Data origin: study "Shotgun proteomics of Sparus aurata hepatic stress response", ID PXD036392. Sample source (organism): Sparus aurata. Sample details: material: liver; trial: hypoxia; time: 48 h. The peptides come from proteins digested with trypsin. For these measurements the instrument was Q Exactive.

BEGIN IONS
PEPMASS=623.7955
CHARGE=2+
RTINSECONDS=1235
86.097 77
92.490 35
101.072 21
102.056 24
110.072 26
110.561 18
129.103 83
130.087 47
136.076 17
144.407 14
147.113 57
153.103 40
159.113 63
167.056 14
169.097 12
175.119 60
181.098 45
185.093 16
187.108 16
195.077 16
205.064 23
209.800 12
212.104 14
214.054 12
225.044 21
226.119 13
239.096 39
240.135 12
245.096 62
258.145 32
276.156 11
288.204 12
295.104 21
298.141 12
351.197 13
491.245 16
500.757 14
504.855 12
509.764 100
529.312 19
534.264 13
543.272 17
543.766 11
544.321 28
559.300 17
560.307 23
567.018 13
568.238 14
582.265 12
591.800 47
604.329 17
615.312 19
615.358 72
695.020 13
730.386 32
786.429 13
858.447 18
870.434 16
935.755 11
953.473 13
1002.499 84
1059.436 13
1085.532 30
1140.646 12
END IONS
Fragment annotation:
* 86.10 = L/I immonium
* 101.07 = Q immonium
* 175.12 = y1
* 181.10 = b2-CH4SO
* 245.10 = b2
* 288.20 = y2
* 544.32 = y4
* 568.24 = b6-CH4SO
* 591.80 = precursor-CH4SO^2+
* 615.36 = y5
* 730.39 = y6
* 858.45 = y7
* 1002.50 = y9
* 1085.53 = y10-CH4SO
Best candidate: PM[+15.9949]GSQDAQQLR
Confidence: 0.80
Next best: P[+15.9949]MGSQDAQQLR, probability 0.15
Too few site-determining ions to place the modification firmly.
Protein: Zinc finger, FYVE domain containing 21 (ZFYVE21, A0A671XJE4)
Location: 186-196
Species: Sparus aurata
Observed mass: 1245.576 Da